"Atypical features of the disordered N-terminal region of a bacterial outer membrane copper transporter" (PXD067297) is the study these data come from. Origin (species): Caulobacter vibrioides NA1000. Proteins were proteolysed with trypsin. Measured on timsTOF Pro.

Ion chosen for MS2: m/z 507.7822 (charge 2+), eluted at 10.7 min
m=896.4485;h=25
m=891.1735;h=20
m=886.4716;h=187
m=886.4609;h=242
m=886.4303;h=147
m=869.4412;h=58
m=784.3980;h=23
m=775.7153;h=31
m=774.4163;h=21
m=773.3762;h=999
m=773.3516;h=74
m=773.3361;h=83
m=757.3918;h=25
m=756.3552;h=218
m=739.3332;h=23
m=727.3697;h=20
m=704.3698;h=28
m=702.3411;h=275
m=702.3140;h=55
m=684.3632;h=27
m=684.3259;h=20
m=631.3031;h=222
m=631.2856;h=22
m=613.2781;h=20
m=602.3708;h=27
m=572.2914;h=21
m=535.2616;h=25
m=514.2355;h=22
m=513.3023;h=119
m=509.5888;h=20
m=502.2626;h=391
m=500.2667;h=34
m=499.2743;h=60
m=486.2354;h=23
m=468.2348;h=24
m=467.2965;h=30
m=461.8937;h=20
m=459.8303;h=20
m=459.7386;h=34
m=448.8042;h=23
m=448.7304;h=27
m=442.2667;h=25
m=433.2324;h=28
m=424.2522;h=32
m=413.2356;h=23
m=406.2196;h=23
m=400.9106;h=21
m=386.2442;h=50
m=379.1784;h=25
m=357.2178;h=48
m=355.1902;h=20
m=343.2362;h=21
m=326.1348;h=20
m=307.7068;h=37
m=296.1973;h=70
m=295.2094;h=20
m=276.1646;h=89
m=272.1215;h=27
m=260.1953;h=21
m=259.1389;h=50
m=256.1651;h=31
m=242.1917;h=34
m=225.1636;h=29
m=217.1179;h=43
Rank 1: KLAAEPETR
Chance of being right: 0.99
Other contenders: none in contention
Molecular formula: C43H75N13O15
Calculated mass: 1013.5506 Da
Error: -0.7 ppm
Backbone bonds with an ion: 6 of 8
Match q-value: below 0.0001
Precursor neutral mass: 1013.550 Da
Fragment matches:
- 276.1646: y(2)
- 502.2626: y(4)
- 631.3031: y(5)
- 702.3411: y(6)
- 773.3762: y(7)
- 886.4609: y(8)
- 513.3023: b(5)
- 259.1389: y(2)-NH3
- 684.3259: y(6)-H2O
- 756.3552: y(7)-NH3
- 869.4412: y(8)-NH3
- 295.2094: b(3)-H2O
- 296.1973: b(3)-NH3
- 256.1651: internal LAA
- 272.1215: internal AAE